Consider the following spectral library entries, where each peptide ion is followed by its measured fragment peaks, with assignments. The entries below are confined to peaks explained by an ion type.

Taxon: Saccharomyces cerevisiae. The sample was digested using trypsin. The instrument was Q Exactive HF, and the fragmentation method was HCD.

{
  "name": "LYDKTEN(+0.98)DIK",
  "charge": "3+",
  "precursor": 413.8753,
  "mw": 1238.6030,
  "peak_list": {"102.0553": [0.481, "imm E"], "129.1024": [1.000, "y1-H2O"], "130.0865": [0.300, "y1-NH3"], "136.0758": [0.826, "imm Y"], "147.1128": [0.544, "y1"], "249.1601": [0.158, "a2"], "260.1968": [0.483, "y2"], "375.2245": [0.097, "y3"], "490.2482": [0.093, "y4"], "720.3405": [0.187, "y6"]}
}
Confidence: secure, 99%

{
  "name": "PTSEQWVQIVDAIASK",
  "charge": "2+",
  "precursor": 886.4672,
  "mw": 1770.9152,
  "peak_list": {"129.1024": [0.433, "y1-H2O"], "147.1129": [0.453, "y1"], "159.0917": [0.427, "imm W"], "171.1129": [0.717, "a2"], "181.0973": [0.311, "b2-H2O"], "199.1079": [0.604, "b2"], "228.1344": [0.644, "int VQ"], "234.1455": [0.662, "y2"], "268.1296": [0.533, "b3-H2O"], "286.1382": [0.331, "b3"], "305.1822": [1.000, "y3"], "345.1398": [0.412, "int SEQ"], "397.1744": [0.329, "b4-H2O"], "415.1812": [0.595, "b4"], "418.2666": [0.295, "y4"], "489.3041": [0.525, "y5"], "543.2410": [0.647, "b5"], "604.3322": [0.471, "y6"], "701.3242": [0.305, "a6"], "703.4009": [0.521, "y7"], "729.3195": [0.440, "b6"], "816.4852": [0.354, "y8"], "828.3886": [0.350, "b7"], "927.5187": [0.302, "y9-NH3"], "944.5420": [0.553, "y9"], "1043.6121": [0.602, "y10"], "1229.6899": [0.388, "y11"]}
}
Confidence: secure, 99%

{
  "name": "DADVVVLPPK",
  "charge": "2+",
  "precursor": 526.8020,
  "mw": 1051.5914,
  "peak_list": {"129.1025": [0.362, "y1-H2O"], "130.0864": [0.145, "y1-NH3"], "147.1129": [0.258, "y1"], "159.0767": [0.439, "a2"], "187.0715": [0.294, "b2"], "244.1656": [0.727, "y2"], "341.2185": [1.000, "y3"], "454.3018": [0.113, "y4"], "652.4396": [0.148, "y6"]}
}
Confidence: secure, 99%

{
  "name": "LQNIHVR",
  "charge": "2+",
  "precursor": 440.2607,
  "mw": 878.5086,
  "peak_list": {"101.0714": [0.046, "imm Q"], "110.0716": [0.127, "imm H"], "175.1191": [0.280, "y1"], "200.1393": [0.041, "int NI-CO"], "225.1229": [0.133, "b2-NH3"], "228.1347": [0.036, "int NI"], "237.1349": [0.035, "int HV"], "242.1500": [0.254, "b2"], "243.1096": [0.034, "int QN"], "274.1873": [0.163, "y2"], "319.6909": [0.041, "y5(2+)"], "356.1928": [0.099, "b3"], "365.1932": [0.058, "int NIH"], "375.2073": [0.336, "y6-NH3(2+)"], "383.7206": [0.045, "y6(2+)"], "394.2198": [0.072, "y3-NH3"], "411.2465": [0.347, "y3"], "524.3307": [0.196, "y4"], "621.3472": [0.116, "y5-NH3"], "638.3735": [1.000, "y5"], "749.4056": [0.157, "y6-NH3"], "766.4323": [0.241, "y6"]}
}
Confidence: secure, 99%